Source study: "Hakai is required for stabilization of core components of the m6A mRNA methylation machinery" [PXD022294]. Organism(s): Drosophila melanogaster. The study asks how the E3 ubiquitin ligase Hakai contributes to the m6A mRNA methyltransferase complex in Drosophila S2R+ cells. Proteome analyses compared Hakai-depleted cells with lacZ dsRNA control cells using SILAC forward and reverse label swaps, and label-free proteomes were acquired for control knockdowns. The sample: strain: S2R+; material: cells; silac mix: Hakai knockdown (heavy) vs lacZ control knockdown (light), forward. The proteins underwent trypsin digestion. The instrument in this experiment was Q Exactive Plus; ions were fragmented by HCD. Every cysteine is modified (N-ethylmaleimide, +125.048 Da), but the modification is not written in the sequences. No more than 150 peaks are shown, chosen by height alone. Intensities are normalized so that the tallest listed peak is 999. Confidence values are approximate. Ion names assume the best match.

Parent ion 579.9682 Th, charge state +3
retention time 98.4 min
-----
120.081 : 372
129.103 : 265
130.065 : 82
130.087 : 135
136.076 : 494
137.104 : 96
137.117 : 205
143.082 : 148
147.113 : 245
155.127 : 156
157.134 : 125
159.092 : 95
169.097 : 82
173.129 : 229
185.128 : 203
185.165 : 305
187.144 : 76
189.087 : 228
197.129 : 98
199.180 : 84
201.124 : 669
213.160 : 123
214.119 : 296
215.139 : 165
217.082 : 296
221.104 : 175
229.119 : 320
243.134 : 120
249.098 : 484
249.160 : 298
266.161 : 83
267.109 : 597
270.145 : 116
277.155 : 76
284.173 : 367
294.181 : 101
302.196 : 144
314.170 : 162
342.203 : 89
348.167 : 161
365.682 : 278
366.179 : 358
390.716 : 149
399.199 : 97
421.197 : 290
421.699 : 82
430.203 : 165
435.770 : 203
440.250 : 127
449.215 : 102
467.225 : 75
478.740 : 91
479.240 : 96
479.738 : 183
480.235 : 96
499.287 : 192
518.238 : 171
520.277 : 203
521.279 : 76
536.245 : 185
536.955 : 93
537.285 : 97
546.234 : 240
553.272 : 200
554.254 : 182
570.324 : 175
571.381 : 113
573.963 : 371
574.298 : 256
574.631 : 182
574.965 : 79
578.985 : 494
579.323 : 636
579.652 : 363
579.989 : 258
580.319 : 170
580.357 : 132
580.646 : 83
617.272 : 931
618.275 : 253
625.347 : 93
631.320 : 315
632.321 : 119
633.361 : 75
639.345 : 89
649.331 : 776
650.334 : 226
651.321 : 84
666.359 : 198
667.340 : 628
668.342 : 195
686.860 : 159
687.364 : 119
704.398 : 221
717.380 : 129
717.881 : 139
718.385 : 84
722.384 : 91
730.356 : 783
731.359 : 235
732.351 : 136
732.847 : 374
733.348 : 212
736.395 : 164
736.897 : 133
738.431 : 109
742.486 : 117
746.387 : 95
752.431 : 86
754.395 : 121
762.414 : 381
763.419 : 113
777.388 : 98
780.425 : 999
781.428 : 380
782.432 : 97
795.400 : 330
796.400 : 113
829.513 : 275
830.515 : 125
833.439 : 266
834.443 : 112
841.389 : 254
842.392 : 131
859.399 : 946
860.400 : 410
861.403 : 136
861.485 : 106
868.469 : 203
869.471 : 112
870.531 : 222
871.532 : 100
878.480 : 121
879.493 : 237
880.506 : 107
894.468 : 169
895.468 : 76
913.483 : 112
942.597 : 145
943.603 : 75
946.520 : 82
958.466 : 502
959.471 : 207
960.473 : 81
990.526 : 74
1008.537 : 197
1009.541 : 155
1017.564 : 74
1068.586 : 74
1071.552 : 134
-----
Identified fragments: 147.11 y1 | 284.17 y2 | 399.20 y3 | 546.23 y4 | 617.27 y5 | 730.36 y6 | 365.68 y6++ | 859.40 y7 | 430.20 y7++ | 958.47 y8 | 479.74 y8++ | 1071.55 y9 | 686.86 y12++ | 736.40 y13++ | 536.96 y14+++ | 267.11 b2 | 366.18 b3 | 467.23 b4 | 554.25 b5 | 667.34 b6 | 780.43 b7 | 390.72 b7++ | 879.49 b8 | 440.25 b8++ | 1008.54 b9 | 129.10 y1-H2O | 130.09 y1-NH3 | 266.16 y2-H2O | 553.27 y5-CH4SO | 666.36 y6-CH4SO | 795.40 y7-CH4SO | 841.39 y7-H2O | 421.20 y7-H2O++ | 894.47 y8-CH4SO | 704.40 y13-CH4SO++ | 249.10 b2-H2O | 348.17 b3-H2O | 449.22 b4-H2O | 536.25 b5-H2O | 649.33 b6-H2O | 762.41 b7-H2O | 861.49 b8-H2O | 990.53 b9-H2O | 639.35 a6 | 752.43 a7 | 573.96 precursor-H2O+++ | 157.13 int. IA-CO | 173.13 int. VT-CO | 185.13 int. IA | 185.17 int. LV-CO | 189.09 int. TS | 201.12 int. VT | 213.16 int. LV | 215.14 int. EI-CO | 229.12 int. VE | 243.13 int. EI | 314.17 int. EIA | 342.20 int. LVE | 421.70 y7-H2O++ isotope | 480.24 y8++ isotope | 537.29 y14+++ isotope | 574.30 precursor-H2O+++ isotope | 574.63 precursor-H2O+++ 2nd isotope | 574.97 precursor-H2O+++ 3rd isotope | 618.28 y5 isotope | 650.33 b6-H2O isotope | 668.34 b6 isotope | 687.36 y12++ isotope | 731.36 y6 isotope | 736.90 y13++ isotope | 763.42 b7-H2O isotope | 781.43 b7 isotope | 782.43 b7 2nd isotope | 796.40 y7-CH4SO isotope | 842.39 y7-H2O isotope | 860.40 y7 isotope | 861.40 y7 2nd isotope | 895.47 y8-CH4SO isotope | 959.47 y8 isotope | 960.47 y8 2nd isotope | 1009.54 b9 isotope
Rank 1: EHVTSILVEIAM[Oxidation]DHK
Probability: 99%
Alternative assignments: none close
PTMs: oxidation on M12
Molecular formula: C75H124N20O25S
Error: +3.5 ppm
Explained intensity: 64%
Cleavages seen: 14 of 14
Precursor neutral mass: 1736.883 Da
Residues whose order the peaks leave open: none